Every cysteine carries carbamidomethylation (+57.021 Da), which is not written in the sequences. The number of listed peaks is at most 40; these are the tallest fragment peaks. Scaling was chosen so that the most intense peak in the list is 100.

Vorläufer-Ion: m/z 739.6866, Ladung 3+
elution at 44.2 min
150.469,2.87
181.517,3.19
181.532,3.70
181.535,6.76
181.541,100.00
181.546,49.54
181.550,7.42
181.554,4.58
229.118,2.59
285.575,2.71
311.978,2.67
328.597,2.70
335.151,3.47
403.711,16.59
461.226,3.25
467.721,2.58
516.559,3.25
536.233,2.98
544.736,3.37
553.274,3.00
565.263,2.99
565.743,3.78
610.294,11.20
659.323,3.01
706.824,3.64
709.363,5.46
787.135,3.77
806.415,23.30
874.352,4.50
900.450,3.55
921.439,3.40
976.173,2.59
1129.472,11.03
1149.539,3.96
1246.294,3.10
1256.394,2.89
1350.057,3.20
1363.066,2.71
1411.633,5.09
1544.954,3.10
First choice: LDEEGKGAVYSFDPVGSYQR - very likely, 90%
Monoisotopic mass: 2216.0386 Da
Mass error: -0.3 ppm
Intensity explained: 23%
Bond coverage: 7 of 19
Source protein: Proteasome subunit beta type-1 (PSMB1, P20618)
Position in protein: 141-160
Organism: Homo sapiens
Order not shown by the fragments: L1-D2, E3-S11, S17-R20
Peak annotations: 553.274 [y4], 610.294 [y5], 709.363 [y6], 806.415 [y7], 403.711 [y7^2], 921.439 [y8], 461.226 [y8^2], 229.118 [b2], 1149.539 [b11], 1411.633 [b13]

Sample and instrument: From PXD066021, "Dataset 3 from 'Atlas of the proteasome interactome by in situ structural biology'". Species of origin: Homo sapiens. Sample conditions: strain: HCT116; material: cells; genotype: RPN11 biotin-TEV tagged knock-in; treatment: in situ SDA UV crosslinking. Proteins were subjected to digestion with trypsin. The data come from Orbitrap Eclipse.